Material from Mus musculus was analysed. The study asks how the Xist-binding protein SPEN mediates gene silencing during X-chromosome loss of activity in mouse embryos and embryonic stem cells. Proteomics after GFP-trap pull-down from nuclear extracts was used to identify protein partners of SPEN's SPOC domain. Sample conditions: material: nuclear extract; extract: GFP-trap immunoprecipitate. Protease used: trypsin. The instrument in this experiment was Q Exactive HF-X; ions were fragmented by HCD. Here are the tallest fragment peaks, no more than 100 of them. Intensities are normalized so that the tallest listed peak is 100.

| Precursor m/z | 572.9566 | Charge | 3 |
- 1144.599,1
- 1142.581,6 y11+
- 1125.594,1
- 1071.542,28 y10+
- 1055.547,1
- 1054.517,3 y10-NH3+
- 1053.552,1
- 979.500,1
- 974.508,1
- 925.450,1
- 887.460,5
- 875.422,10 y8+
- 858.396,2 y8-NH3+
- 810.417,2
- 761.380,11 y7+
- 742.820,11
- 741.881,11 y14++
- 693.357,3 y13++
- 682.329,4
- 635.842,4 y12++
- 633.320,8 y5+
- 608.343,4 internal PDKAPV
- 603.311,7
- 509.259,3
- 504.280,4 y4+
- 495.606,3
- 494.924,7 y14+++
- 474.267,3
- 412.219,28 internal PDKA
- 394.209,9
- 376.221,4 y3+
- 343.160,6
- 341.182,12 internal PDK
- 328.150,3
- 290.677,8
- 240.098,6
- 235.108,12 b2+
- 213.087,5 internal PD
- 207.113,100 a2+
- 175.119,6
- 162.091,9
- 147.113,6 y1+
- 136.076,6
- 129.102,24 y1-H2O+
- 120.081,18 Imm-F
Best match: SFPDKAPVNGAEQTQK, probability 99%
Modifications: none | Formula: C74H117N21O26 | Monoisotopic mass: 1715.8479 Da | Matched intensity: 76% | Backbone bonds with an ion: 11 of 15 | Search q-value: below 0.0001 | Taxon: Mus musculus